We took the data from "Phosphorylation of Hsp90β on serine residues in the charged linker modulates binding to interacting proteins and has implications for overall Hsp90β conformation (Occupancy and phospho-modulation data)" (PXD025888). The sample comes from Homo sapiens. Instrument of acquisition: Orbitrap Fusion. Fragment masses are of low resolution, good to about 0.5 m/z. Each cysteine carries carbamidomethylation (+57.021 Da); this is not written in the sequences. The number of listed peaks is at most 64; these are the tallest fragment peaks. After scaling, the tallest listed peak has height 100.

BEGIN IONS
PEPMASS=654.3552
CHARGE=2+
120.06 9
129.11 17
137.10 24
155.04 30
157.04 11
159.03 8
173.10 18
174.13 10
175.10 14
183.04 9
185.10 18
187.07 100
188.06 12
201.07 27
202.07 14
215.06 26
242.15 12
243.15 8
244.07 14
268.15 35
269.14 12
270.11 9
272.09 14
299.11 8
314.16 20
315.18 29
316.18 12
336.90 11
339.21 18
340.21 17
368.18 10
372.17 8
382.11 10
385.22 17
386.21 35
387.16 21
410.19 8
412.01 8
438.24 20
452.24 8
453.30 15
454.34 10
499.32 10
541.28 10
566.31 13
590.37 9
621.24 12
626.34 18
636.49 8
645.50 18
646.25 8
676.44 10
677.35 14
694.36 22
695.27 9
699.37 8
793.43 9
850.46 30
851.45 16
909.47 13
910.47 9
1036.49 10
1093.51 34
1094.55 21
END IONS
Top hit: DVGGEGVQQGLLK[Label:13C(6)15N(2)] (0.99)
PTMs: a heavy SILAC label on K13
Theoretical neutral mass: 1306.6972 Da
Share of listed intensity explained: 44%
Organism: Homo sapiens
Peaks accounted for:
* 137.10 = y1-H2O
* 155.04 = y1
* 187.07 = a2
* 215.06 = b2
* 244.07 = a3
* 268.15 = y2
* 272.09 = b3
* 438.24 = y4
* 566.31 = y5
* 645.50 = p-H2O^2+
* 677.35 = y6-NH3
* 694.36 = y6
* 695.27 = y6 iso1
* 793.43 = y7
* 850.46 = y8
* 851.45 = y8 iso1
* 1036.49 = y10
* 1093.51 = y11
* 1094.55 = y11 iso1